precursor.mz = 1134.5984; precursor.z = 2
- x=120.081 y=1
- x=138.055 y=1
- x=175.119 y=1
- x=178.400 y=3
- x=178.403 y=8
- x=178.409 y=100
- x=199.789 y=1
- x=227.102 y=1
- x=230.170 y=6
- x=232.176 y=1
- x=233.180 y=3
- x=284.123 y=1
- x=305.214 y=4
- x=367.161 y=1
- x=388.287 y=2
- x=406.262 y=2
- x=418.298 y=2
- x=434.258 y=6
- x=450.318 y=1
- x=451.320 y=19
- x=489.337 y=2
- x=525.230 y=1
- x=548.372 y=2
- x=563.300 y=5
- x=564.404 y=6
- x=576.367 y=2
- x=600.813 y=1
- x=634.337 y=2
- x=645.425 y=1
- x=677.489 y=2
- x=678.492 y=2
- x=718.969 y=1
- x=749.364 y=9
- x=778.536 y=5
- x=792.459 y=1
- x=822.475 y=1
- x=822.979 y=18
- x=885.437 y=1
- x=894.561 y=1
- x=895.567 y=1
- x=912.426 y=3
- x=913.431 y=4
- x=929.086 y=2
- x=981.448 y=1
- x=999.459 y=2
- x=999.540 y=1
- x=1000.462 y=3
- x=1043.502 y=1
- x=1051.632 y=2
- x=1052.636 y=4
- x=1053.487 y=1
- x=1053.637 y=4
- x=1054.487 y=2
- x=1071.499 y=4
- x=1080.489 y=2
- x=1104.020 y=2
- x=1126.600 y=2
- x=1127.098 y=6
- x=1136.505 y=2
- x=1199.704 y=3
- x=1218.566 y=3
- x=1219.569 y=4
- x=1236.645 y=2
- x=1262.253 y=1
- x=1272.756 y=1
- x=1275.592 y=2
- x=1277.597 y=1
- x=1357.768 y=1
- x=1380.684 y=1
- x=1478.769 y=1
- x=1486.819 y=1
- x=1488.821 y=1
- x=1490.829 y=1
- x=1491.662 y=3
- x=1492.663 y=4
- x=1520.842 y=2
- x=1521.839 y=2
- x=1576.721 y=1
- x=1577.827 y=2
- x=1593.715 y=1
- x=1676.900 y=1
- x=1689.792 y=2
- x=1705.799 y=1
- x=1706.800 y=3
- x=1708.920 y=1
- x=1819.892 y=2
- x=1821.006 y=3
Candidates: {"[TMTpro]-EEADYSAFGTDTLIK[TMTpro]": "99%"}
Mods: a TMTpro tag on the N-terminus and a TMTpro tag on K15
Monoisotopic mass: 2267.1818 Da
Error: +0.2 ppm
Matched intensity: 21%
Cleavages seen: 11 of 14
Protein: Partitioning defective 6 homolog beta (PARD6B, Q9BYG5)
Location: 97-111
Organism: Homo sapiens
Neutral mass: 2267.182 Da
Stretches of unproven order: A7-F8, G9-D11
Peak labels:
y1: 451.320
y2: 564.404
y3: 677.489
y4: 778.536
y7: 1051.632
b1: 434.258
b2: 563.300
b3: 634.337
b4: 749.364
b5: 912.426
b6: 999.459
b6-H2O: 981.448
a1: 406.262
imm. F: 120.081
intact tag: 305.214

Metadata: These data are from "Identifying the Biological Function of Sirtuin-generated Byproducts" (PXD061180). The sample analysed here came from Homo sapiens. Conditions of this sample: strain: HCT116; material: cell lysate; extract: soluble fraction after 48-58 °C heat gradient; multiplexed treatments: water control, O-acetyl-ADP-ribose, ADP-ribose, nicotinamide, NAD, AMP (1 mM each). Digestion of the proteins employed trypsin. Fragment spectra were generated by HCD and measured on Orbitrap Fusion Lumos.